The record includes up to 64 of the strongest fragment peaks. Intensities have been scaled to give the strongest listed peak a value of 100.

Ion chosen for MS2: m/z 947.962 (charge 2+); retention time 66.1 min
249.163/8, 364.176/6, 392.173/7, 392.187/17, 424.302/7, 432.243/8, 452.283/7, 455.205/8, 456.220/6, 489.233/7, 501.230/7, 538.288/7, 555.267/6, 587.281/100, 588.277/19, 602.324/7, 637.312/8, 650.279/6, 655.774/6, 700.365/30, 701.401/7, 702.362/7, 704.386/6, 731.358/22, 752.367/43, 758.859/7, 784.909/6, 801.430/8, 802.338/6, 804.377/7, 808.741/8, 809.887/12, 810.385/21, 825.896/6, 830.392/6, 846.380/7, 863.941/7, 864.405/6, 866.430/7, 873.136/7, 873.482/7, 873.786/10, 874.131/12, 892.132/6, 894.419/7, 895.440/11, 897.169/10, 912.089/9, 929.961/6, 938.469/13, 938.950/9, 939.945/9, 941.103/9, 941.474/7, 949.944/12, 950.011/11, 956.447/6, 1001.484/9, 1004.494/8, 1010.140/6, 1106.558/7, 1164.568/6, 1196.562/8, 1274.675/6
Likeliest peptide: YLDPLEYSDVIPEADR 0.99
Calculated monoisotopic mass: 1893.8996 Da
Bond coverage: 9 of 15
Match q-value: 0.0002
Protein: Integrin subunit alpha M (ITGAM, A0AAA9TSI5)
Position in protein: 262-277
Species: Bos taurus
Neutral mass: 1893.909 Da
Residues whose order the peaks leave open: S8-V10, P12-R16
Peak annotations: a2 = 249.16, b3 = 392.19, b4 = 489.23, y5 = 587.28, b5 = 602.32, y6 = 700.37, b6 = 731.36, y13 2+ = 752.37, y14 2+ = 809.89, y14 2+ M+1 = 810.39, y15 2+ = 866.43, b7 = 894.42, precursor-H2O 2+ = 938.95, y9 = 1001.48, y10 = 1164.57

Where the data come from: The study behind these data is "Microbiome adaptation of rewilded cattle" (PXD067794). Species sampled: Bos taurus. Recorded for this sample: material: feces; setting: rewilded free-ranging herd, forest and coastal foraging; extract: microbial cell protein, in-gel tryptic digest. The proteins underwent trypsin digestion. The mass spectrometer was timsTOF Pro.